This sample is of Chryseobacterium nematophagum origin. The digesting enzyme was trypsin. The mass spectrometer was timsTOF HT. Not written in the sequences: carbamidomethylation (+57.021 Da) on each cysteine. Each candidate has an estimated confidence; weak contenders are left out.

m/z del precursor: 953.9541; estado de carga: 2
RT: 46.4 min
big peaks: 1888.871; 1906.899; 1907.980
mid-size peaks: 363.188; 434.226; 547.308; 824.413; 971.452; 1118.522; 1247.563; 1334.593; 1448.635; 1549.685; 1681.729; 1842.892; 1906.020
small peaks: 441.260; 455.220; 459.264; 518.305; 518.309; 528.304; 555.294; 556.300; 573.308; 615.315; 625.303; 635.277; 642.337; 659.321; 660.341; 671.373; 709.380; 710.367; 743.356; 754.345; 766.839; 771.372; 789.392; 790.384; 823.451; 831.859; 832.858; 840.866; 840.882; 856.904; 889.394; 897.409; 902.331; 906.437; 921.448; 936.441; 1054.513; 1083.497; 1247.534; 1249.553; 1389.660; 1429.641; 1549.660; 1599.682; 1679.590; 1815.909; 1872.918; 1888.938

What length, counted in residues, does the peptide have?
16 residues in total.

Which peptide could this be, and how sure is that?
LLMTNSEFM(ox)NYLASEK
Posterior probability: 0.99
Lower-ranked matches: -

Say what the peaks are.
363.188,y3
434.226,y4
459.264,b4
547.308,y5
555.294,b5-H2O
573.308,b5
660.341,b6
710.367,y6
766.839,y13-NH3^2
771.372,b7-H2O
824.413,y7
831.859,y14-H2O^2
840.866,y14^2
897.409,y15^2
971.452,y8
1083.497,b9
1118.522,y9
1247.563,y10
1334.593,y11
1448.635,y12
1549.685,y13
1906.899,precursor

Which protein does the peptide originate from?
Aminopeptidase N (D1631_12870, A0A3M7TI43), residues 360 to 375; it is shared, with other genes numbering 1.